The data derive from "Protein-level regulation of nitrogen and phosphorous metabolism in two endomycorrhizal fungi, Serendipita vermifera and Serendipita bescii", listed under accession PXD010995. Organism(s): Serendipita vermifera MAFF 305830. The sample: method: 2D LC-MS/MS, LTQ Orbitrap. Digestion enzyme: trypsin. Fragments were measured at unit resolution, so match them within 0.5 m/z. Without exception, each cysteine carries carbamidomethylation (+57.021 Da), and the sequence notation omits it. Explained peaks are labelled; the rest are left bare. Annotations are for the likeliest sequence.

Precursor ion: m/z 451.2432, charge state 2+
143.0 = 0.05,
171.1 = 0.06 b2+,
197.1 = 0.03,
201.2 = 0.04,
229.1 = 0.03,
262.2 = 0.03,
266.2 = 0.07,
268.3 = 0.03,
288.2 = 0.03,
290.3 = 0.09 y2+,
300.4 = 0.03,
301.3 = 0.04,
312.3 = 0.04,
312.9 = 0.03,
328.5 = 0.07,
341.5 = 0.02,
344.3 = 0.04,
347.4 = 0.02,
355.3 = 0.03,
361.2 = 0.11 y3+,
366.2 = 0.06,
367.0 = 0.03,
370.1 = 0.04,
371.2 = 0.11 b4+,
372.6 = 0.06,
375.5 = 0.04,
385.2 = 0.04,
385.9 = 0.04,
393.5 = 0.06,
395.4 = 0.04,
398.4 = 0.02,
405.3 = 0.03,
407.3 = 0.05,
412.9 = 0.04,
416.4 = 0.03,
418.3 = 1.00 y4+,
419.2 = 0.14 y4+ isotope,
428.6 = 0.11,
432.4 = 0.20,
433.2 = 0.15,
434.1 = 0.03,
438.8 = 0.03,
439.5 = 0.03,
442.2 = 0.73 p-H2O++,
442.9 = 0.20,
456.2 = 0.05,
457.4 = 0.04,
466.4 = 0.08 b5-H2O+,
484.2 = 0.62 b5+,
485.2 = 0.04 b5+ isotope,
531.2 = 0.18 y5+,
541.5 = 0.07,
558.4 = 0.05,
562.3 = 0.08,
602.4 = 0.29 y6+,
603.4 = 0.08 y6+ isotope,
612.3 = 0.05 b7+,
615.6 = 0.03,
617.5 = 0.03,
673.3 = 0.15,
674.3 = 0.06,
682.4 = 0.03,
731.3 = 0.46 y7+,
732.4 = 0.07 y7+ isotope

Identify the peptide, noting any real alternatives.
- AVEALGADR | 0.99

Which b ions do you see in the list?
b2, b4, b5 and b7.